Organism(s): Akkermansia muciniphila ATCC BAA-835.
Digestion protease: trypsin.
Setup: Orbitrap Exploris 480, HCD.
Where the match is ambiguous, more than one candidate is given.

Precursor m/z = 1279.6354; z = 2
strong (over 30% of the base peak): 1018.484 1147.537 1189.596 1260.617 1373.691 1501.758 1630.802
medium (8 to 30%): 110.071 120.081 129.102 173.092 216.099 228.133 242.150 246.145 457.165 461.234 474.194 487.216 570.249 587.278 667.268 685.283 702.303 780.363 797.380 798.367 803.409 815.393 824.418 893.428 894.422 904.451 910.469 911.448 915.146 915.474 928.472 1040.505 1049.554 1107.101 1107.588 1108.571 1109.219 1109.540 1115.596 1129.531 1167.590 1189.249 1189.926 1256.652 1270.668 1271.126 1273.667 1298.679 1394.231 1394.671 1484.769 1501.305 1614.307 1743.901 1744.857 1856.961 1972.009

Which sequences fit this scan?
#1 NTSGNLDLIEQLIENTRGESQQV (0.99)

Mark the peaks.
{"b2": 216.099, "y2-18": 228.133, "internal QL": 242.150, "y2": 246.145, "b5-17": 457.165, "y4": 461.234, "b5": 474.194, "b6-17": 570.249, "b6": 587.278, "b7-17": 685.283, "b7": 702.303, "b8-18": 797.380, "b8-17": 798.367, "y7": 803.409, "b8": 815.393, "y8": 904.451, "b9-18": 910.469, "b9-17": 911.448, "b9": 928.472, "y9": 1018.484, "b10-17": 1040.505, "y10-18": 1129.531, "y10": 1147.537, "y11": 1260.617, "a12": 1270.668, "parent-17(2+)": 1271.126, "b12": 1298.679, "y12": 1373.691, "y13": 1501.758, "y14": 1630.802, "y15": 1743.901, "y16": 1856.961, "y17": 1972.009}

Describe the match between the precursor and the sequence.
The deviation from the calculated m/z of 1279.6383 is -2.2 ppm.